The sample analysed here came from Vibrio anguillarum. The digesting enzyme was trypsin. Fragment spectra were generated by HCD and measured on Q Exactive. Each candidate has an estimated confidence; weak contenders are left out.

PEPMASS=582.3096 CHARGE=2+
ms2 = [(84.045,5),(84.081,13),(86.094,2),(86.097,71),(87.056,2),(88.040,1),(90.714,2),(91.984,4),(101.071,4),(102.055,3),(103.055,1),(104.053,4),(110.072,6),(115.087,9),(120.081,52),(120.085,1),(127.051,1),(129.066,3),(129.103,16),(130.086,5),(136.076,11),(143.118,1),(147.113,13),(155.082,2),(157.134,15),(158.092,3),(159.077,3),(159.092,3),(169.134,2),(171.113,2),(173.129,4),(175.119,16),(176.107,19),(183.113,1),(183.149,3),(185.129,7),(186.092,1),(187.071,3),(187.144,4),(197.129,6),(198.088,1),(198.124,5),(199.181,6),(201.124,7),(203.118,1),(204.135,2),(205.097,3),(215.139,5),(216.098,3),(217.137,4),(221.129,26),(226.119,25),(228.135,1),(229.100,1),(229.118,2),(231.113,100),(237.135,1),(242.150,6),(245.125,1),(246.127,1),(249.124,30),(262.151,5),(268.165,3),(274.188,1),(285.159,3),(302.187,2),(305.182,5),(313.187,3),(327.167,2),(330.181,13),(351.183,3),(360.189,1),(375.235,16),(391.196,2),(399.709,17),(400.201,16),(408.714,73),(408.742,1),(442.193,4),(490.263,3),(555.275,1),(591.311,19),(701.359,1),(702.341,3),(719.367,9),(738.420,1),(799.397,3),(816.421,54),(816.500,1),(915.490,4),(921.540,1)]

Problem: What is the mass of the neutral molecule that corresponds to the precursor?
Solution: 1162.605 Da, which is the difference m/z − 1.00728 multiplied by 2.

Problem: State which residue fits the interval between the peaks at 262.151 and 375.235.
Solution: The match is leucine or isoleucine (L/I): gap 113.084, residue mass 113.084.

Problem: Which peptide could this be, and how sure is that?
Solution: FTVPQTDISR (confidence 0.99)

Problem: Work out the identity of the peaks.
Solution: Q-NH3 immonium (84.045), L/I immonium (86.097), D immonium (88.040), Q immonium (101.071), F immonium (120.081), y1-NH3 (158.092), int(VP-CO) (169.134), int(TV-CO) (173.129), y1 (175.119), int(TV-H2O) (183.113), int(VP) (197.129), int(PQ-CO) (198.124), int(TV) (201.124), a2 (221.129), int(PQ) (226.119), int(DI) (229.118), b2-H2O (231.113), y2-NH3 (245.125), b2 (249.124), y2 (262.151), int(PQT) (327.167), b3-H2O (330.181), y6-H2O++ (351.183), y6++ (360.189), y3 (375.235), y7-H2O++ (399.709), y7-NH3++ (400.201), y7++ (408.714), int(PQTD) (442.193), y4 (490.263), int(PQTDI) (555.275), y5 (591.311), y6-H2O (701.359), y6-NH3 (702.341), y6 (719.367), y7-NH3 (799.397), y7 (816.421), y8 (915.490)

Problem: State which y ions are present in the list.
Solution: y1, y2, y3, y4, y5, y6, y7 and y8.

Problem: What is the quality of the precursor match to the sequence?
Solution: Theoretical m/z 582.3064; mass error +5.5 ppm.

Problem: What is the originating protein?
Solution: Efflux RND transporter periplasmic adaptor subunit (EAY07_14010, A0AAW4AHA9), residues 204 to 213; it is shared, with other genes numbering 1.

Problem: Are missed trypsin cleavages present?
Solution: It has none.